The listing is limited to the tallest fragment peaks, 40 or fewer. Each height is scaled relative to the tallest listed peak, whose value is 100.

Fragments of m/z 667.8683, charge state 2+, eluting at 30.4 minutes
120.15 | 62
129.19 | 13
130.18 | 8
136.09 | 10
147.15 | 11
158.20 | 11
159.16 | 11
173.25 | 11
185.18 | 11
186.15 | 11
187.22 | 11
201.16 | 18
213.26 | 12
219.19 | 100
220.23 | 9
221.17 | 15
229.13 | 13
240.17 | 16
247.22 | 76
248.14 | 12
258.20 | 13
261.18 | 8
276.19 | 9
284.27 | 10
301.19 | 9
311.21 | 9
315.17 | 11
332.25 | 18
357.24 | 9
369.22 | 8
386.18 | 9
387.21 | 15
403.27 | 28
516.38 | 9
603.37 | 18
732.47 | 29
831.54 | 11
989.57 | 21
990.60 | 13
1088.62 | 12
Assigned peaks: 147.15 y1, 332.25 y3, 516.38 y5, 831.54 y8, 989.57 y10, 1088.62 y11, 247.22 b2, 129.19 y1-H2O, 201.16 y2-NH3, 315.17 y3-NH3, 229.13 b2-H2O, 219.19 a2, 403.27 y4 or b4, 603.37 y6 or b6, 732.47 y7 or b7, 120.15 imm F, 990.60 y10 13C
Shortlist:
1) VFVGTVESIANAK - 0.99
Mods: none; Formula: C60H99N15O19; Monoisotopic mass: 1333.7242 Da; Error: -1.6 ppm; Backbone bonds with an ion: 6 of 12; From protein: Synaptic functional regulator FMR1 isoform X1 (410580, A0A7M7GVB9); Location: 363-375; Species: Apis mellifera; Precursor neutral mass: 1333.722 Da; Residues whose order the peaks leave open: V1-F2, G4-T5, V6-S8, I9-A10, N11-A12

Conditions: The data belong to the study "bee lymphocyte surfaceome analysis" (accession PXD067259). The sample material stems from Apis mellifera. The protease here was trypsin. Measured on Orbitrap Exploris 240 (HCD). Expect fragment mass errors of up to 0.5 m/z.